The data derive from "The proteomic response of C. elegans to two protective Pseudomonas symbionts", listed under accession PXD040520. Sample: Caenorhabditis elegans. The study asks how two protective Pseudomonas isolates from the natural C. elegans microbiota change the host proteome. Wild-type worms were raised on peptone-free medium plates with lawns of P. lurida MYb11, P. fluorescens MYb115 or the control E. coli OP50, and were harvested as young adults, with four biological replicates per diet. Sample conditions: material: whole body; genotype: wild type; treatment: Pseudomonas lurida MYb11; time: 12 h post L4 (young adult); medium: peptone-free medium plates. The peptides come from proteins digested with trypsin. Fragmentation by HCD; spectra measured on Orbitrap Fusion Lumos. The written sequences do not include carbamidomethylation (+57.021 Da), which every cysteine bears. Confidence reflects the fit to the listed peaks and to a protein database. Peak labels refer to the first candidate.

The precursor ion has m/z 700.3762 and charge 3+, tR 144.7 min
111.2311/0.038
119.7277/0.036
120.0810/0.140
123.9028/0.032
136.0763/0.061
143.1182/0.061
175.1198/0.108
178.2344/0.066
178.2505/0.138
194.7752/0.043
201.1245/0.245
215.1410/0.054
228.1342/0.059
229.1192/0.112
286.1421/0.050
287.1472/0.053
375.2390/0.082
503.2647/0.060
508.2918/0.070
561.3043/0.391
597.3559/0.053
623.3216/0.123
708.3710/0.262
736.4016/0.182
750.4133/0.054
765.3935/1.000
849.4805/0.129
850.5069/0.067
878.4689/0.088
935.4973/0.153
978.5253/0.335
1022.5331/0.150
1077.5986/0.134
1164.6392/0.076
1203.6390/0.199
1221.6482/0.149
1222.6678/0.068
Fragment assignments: 175.1198 = y1 +R, 375.2390 = y3 +TV, 561.3043 = y5 +GE, 708.3710 = y6 +F, 765.3935 = y7 +G, 878.4689 = y8 +I, 935.4973 = y9 +G, 1022.5331 = y10 +S, 229.1192 = b2 +DI, 623.3216 = b6, 736.4016 = b7 +I, 849.4805 = b8 +L, 978.5253 = b9 +E, 1077.5986 = b10 +V, 1164.6392 = b11 +S, 1221.6482 = b12 +G, 1203.6390 = b12-18, 201.1245 = a2, 228.1342 = GIG internal, 120.0810 = F immonium
Candidates, best first:
#1 DIASVHILEVSGIGFGETVR 0.99
Modifications: none | Theoretical neutral mass: 2098.1059 Da | Share of listed intensity explained: 80% | Cleavages seen: 13 of 19 | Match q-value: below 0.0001 | Source protein: BIG2 domain-containing protein (npp-12, P91495) | Measured neutral mass: 2098.107 Da